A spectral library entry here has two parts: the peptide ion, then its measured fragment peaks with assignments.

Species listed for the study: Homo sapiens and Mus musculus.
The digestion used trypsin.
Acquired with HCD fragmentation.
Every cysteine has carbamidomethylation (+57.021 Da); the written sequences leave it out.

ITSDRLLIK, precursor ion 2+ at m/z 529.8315
945.572:100 (y8)
799.467:96 (b7)
844.524:86 (y7)
147.113:65 (y1)
912.550:63 (b8)
187.144:36 (a2)
473.290:36 (y8^2)
130.086:33 (y1-NH3)
884.556:30 (a8)
129.102:30 (y1-H2O)
215.139:26 (b2)
686.383:26 (b6)
260.196:22 (y2)
771.471:20 (a7)
386.238:16
142.123:12
642.466:10 (y5)
927.552:10 (y8-H2O)
422.765:8 (y7^2)
817.480:8
698.419:8
826.514:7 (y7-H2O)
329.698:7
520.827:6 (prec-H2O^2)
827.505:6 (y7-NH3)
757.490:6 (y6)
955.554:6
400.235:6 (b7^2)
658.390:5 (a6)
343.695:5 (b6^2)
573.304:5 (b5)
930.550:4
242.187:4 (y2-H2O)
716.430:4
152.107:4
798.478:4
929.572:4
797.441:4
147.127:3
910.525:3
Posterior probability: 99%

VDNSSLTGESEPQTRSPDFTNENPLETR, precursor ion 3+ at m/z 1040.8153
1253.079:100 (y22^2)
1202.554:79 (y21^2)
1001.484:64 (y17^2)
1109.525:39 (y19^2)
1309.620:33 (y23^2)
1353.137:27 (y24^2)
1174.043:15 (y20^2)
1110.505:13
1396.654:12 (y25^2)
1066.006:12 (y18^2)
1220.591:11 (y10)
276.166:8 (y2)
329.145:8 (b3)
215.102:8 (b2)
485.196:6 (b5-H2O)
1244.078:6 (y22-H2O^2)
202.082:6 (int NS)
888.927:6 (y15^2)
598.282:6 (b6-H2O)
416.178:6 (b4)
972.465:6
615.346:6 (y5)
499.214:5
729.390:5 (y6)
1432.672:5 (y12)
838.404:5 (y14^2)
1453.673:5 (y26^2)
1073.518:5 (y9)
1516.673:5
1511.188:4 (y27^2)
386.129:4
1035.145:4 (prec-NH3^3)
1193.539:4 (y21-H2O^2)
717.345:4 (b7)
992.976:4 (y17-NH3^2)
139.237:4
139.292:4
1101.483:4
271.103:3
699.332:3 (b7-H2O)
Posterior probability: 99%

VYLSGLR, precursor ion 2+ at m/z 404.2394
545.340:100 (y5)
136.075:82 (immonium Y)
235.144:67 (a2)
708.403:46 (y6)
432.256:41 (y4)
263.139:22 (b2)
175.119:14 (y1)
187.107:12
129.102:8
120.081:7
147.113:6
345.224:6 (y3)
249.159:5 (int YL-CO)
528.318:5 (y5-NH3)
527.326:5 (y5-H2O)
415.231:5 (y4-NH3)
593.374:4
130.086:4
173.128:4 (int LS-CO)
158.092:4 (y1-NH3)
159.091:3
260.197:3
692.350:3
334.176:3
277.155:3 (int YL)
258.145:2 (int LSG)
143.117:2 (int GL-CO)
215.103:2
288.202:2 (y2)
328.197:2 (y3-NH3)
473.308:2
187.144:2
240.134:2 (int LSG-H2O)
201.123:2 (int LS)
494.296:2
233.164:2
690.392:2 (y6-H2O)
171.112:2 (int GL)
157.133:2
510.309:2
Posterior probability: 99%